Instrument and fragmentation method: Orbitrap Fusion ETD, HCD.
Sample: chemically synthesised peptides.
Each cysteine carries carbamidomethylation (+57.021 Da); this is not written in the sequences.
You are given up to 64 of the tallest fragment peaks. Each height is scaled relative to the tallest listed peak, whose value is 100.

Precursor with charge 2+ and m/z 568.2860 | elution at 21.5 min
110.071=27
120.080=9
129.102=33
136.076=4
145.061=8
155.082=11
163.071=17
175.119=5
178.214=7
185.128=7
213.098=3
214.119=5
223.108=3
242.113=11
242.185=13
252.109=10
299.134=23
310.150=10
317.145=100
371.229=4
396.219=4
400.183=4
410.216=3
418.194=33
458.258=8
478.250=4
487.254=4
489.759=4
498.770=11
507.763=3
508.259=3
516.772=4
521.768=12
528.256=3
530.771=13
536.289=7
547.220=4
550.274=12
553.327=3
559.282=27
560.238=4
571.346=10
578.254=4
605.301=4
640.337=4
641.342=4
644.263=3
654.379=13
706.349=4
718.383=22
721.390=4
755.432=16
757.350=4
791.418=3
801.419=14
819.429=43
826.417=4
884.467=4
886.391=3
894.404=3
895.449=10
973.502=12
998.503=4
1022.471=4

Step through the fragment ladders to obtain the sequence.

The uncharged mass of the precursor at m/z 568.2860 (2+) is 1134.557 Da.

The y series is read from the C-terminus and starts from water plus a proton (19.018):
y2 163.071: +144.053 = a gap that could be G + S
y4 317.145: +154.074 = a gap that could be G + P
y5 418.194: +101.049 = T
y? 1022.471: +604.277 = a gap, left open
From the last y ion to the intact peptide (MH+): 113.09 = L/I

The b ions, taken from the N-terminus, build up from a proton (1.007):
b2 242.185: +241.178 = a gap that could be K + L/I
b3 371.229: +129.044 = E
b4 458.258: +87.029 = S
b5 571.346: +113.088 = L/I
b6 718.383: +147.037 = M(+15.99)
b7 819.429: +101.046 = T
b9 973.502: +154.073 = a gap that could be G + P
Gap from the last b ion to MH+ - H2O: 144.05 = a gap that could be G + S

Across the two ladders, b 242.185 to the complement of y 1022.471: 128.08 = K

Sequence with mass gaps: LKESLM(ox)T[154.073][144.053]. I and L are not distinguished.

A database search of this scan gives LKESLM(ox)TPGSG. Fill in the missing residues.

154.073: PG, 154.074 by calculation
144.053: SG, 144.053 by calculation
Total: 1134.559 Da calculated, 1134.557 Da from the precursor.

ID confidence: secure
Interpreted peaks: 163.071 y2 +SG; 317.145 y4 +PG; 418.194 y5 +T; 1022.471 y10; 242.185 b2 +LK; 371.229 b3 +E; 458.258 b4 +S; 571.346 b5 +L; 718.383 b6 +M(ox); 819.429 b7 +T; 410.216 b7++; 973.502 b9 +PG; 487.254 b9++; 530.771 b10++ +S; 145.061 y2-H2O; 299.134 y4-H2O; 400.183 y5-H2O; 547.220 y6-H2O; 553.327 b5-H2O; 654.379 b6-CH4SO; 755.432 b7-CH4SO; 801.419 b7-H2O; 478.250 b9-H2O++; 521.768 b10-H2O++; 536.289 parent-CH4SO++; 559.282 parent-H2O++; 155.082 int. PG; 242.113 int. PGS